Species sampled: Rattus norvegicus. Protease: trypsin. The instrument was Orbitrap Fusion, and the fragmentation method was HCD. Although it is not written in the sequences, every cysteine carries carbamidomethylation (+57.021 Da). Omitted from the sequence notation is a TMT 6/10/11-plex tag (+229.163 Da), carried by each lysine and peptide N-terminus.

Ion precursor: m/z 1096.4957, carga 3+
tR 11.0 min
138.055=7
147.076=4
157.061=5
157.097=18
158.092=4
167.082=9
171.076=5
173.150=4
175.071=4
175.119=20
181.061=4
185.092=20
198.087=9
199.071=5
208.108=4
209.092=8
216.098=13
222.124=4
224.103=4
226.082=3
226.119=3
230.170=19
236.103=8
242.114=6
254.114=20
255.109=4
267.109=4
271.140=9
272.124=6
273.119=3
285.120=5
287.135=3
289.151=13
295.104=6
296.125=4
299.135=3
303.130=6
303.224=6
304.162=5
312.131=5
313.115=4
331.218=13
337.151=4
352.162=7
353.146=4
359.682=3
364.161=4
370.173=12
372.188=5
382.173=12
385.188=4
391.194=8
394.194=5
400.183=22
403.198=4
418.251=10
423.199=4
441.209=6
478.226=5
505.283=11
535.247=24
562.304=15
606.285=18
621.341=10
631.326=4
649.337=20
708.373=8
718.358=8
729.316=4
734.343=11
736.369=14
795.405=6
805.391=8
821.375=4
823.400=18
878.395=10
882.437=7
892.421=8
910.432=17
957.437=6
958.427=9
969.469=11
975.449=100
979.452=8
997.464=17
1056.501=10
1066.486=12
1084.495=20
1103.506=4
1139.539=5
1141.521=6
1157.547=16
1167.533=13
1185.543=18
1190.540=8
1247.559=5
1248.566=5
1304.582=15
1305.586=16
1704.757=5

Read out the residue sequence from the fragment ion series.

The precursor is at m/z 1096.4957, its charge is 3+, and its neutral mass is 3286.465 Da.

The y ladder begins at 19.018 (water plus a proton) and is read from the C-terminus:
y1 175.119: +156.101 = R
y2 304.162: +129.043 = E
y3 391.194: +87.032 = S
y4 478.226: +87.032 = S
y5 535.247: +57.021 = G
y6 606.285: +71.038 = A
y7 734.343: +128.058 = Q
y8 821.375: +87.032 = S
y9 878.395: +57.020 = G
y10 975.449: +97.054 = P
y11 1103.506: +128.057 = Q
y12 1190.540: +87.034 = S
y13 1247.559: +57.019 = G
y14 1304.582: +57.023 = G
Spacing between the final y ion and MH+: 1982.89 = an unresolved gap

Start at 1.007 (a proton) and follow the b series from the N-terminus:
b1 331.218: +330.211 = T with the terminal +229.16
b2 418.251: +87.033 = S
b3 505.283: +87.032 = S
b4 562.304: +57.021 = G
b5 649.337: +87.033 = S
b6 736.369: +87.032 = S
b7 823.400: +87.031 = S
b8 910.432: +87.032 = S
b9 997.464: +87.032 = S
b10 1084.495: +87.031 = S
b11 1185.543: +101.048 = T

From b 1185.543, y 1304.582 and the neutral mass: 798.35 = an unresolved gap

Together the steps give TSSGSSSSSST<gap 798.35>GGSQPGSQAGSSER, with each open stretch written as its mass.

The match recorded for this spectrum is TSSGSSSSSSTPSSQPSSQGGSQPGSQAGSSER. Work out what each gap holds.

798.35 Da is PSSQPSSQ, whose residues add up to 798.351.
The whole peptide comes to 3286.462 Da, against 3286.465 measured.

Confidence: 0.99
Fragment matches: 147.076 SS-CO internal | 157.061 SS-H2O internal | 157.097 PS-CO internal | 158.092 y1-NH3 | 167.082 PS-H2O internal | 175.071 SS internal | 175.119 y1 | 185.092 PS internal | 198.087 SQ-H2O internal | 216.098 SQ internal | 224.103 PGS-H2O internal | 226.119 QP internal | 230.170 tag ion | 242.114 PGS internal | 254.114 PSS-H2O internal | 255.109 SQG-H2O internal | 272.124 PSS internal | 273.119 SQG internal | 285.120 SSQ-H2O internal | 287.135 y2-NH3 | 303.130 SSQ internal | 303.224 a1 | 304.162 y2 | 331.218 b1 | 370.173 GSQP internal | 391.194 y3 | 400.183 PSSQ internal | 418.251 b2 | 441.209 PGSQA internal | 478.226 y4 | 505.283 b3 | 535.247 y5 | 562.304 b4 | 606.285 y6 | 621.341 a5 | 631.326 b5-H2O | 649.337 b5 | 708.373 a6 | 718.358 b6-H2O | 734.343 y7 | 736.369 b6 | 795.405 a7 | 805.391 b7-H2O | 821.375 y8 | 823.400 b7 | 878.395 y9 | 882.437 a8 | 892.421 b8-H2O | 910.432 b8 | 957.437 y10-H2O | 958.427 y10-NH3 | 969.469 a9 | 975.449 y10 | 979.452 b9-H2O | 997.464 b9 | 1056.501 a10 | 1066.486 b10-H2O | 1084.495 b10 | 1103.506 y11 | 1157.547 a11 | 1167.533 b11-H2O | 1185.543 b11 | 1190.540 y12 | 1247.559 y13 | 1248.566 y13 isotope | 1304.582 y14 | 1305.586 y14 isotope